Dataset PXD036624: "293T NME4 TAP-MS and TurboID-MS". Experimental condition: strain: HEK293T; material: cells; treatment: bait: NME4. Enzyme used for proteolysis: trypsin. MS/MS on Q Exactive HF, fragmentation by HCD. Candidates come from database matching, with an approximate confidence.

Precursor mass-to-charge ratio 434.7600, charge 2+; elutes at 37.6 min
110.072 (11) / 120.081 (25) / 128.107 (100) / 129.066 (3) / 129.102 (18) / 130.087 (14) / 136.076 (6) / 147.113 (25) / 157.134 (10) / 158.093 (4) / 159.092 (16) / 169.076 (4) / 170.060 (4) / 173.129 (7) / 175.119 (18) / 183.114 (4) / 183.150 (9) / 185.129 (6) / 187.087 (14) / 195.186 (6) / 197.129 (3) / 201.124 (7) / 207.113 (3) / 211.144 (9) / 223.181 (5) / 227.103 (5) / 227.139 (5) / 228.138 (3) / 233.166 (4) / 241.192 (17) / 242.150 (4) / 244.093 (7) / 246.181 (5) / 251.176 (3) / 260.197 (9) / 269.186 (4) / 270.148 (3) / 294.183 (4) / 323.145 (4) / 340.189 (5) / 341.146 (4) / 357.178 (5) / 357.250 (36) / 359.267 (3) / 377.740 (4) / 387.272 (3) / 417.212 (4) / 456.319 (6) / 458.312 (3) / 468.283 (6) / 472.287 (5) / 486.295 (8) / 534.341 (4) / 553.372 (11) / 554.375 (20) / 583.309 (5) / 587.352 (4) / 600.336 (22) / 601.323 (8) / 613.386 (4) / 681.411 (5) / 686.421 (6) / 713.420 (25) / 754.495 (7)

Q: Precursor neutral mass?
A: 867.505 Da = 2 × (m/z − 1.00728).

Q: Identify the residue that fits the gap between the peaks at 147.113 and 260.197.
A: For a gap of 113.084, the match is leucine or isoleucine (L/I), with residue mass 113.084.

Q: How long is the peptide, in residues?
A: A total of 7 residues.

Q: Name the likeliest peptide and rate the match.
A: [Acetyl]-ILNEPLK
ID confidence: high, 85%
Close rivals: none found

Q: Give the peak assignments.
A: a1 at 128.107; y3 at 357.250; y6 at 713.420; y1 at 147.113; y5 at 600.336; y1-H2O at 129.102; a2 at 241.192; y1-NH3 at 130.087; int. PL at 211.144; int. PL-CO at 183.150; y2 at 260.197; y4 at 486.295; int. NE at 244.093; y4-H2O at 468.283; y5-NH3 at 583.309; int. EPL at 340.189; int. LNE at 357.178; int. EP at 227.103; int. NEP at 341.146; b2 at 269.186; b2-H2O at 251.176

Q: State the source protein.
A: Small ribosomal subunit protein uS2m (MRPS2, Q9Y399), residues 62 to 68.

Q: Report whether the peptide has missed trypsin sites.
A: Zero.

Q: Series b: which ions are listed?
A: b2.